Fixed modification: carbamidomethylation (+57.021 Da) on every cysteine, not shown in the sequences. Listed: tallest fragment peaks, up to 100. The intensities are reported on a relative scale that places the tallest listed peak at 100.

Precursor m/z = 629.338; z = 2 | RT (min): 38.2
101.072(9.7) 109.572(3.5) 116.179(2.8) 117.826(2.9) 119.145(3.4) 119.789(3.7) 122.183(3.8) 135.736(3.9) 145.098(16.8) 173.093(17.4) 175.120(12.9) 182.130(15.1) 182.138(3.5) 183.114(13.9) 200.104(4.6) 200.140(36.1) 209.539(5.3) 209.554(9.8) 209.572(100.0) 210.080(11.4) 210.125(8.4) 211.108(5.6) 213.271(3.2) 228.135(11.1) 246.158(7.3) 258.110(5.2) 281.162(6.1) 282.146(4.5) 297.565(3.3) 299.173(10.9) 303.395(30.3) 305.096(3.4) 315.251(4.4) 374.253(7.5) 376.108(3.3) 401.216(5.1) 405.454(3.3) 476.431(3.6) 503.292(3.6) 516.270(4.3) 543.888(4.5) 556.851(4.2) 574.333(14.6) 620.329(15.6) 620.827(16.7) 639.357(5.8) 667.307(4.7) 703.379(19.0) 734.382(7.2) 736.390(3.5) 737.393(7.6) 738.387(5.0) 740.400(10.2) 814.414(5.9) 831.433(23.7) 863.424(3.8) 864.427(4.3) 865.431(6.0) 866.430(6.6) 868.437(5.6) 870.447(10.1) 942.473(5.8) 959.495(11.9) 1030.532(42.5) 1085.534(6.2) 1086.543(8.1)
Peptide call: QVAQQEAEKAR
Confidence: 90%
Not ruled out: none in contention
PTMs: none | Formula: C51H88N18O19 | Calculated monoisotopic mass: 1256.6473 Da | Bond coverage: 9 of 10 | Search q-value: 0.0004 | From protein: Prohibitin 1 (Phb1, P24156) | Protein positions: 187-197 | Measured neutral mass: 1256.661 Da
Peak assignments:
y1	175.120
y2	246.158
y3	374.253
y4	503.292
y5	574.333
y6	703.379
y7	831.433
y8	959.495
y9	1030.532
b2	228.135
b3	299.173
y7-NH3	814.414
y8-NH3	942.473
b2-H2O	210.125
b2-NH3	211.108
b3-H2O	281.162
b3-NH3	282.146
b6-NH3	667.307
a1	101.072
a2	200.140
parent-H2O++	620.329
parent-NH3++	620.827
internal-AQ	200.104
internal-QE	258.110

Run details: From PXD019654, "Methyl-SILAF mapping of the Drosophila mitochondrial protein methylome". The specimen is from Drosophila melanogaster. Larvae grown on holidic food with light or isotope-labelled serine; total larval proteins reduced, alkylated, trypsin-digested, desalted on C18; LC-MS/MS on Q Exactive HF. The enzyme used for digestion was trypsin. Fragmentation was done with HCD.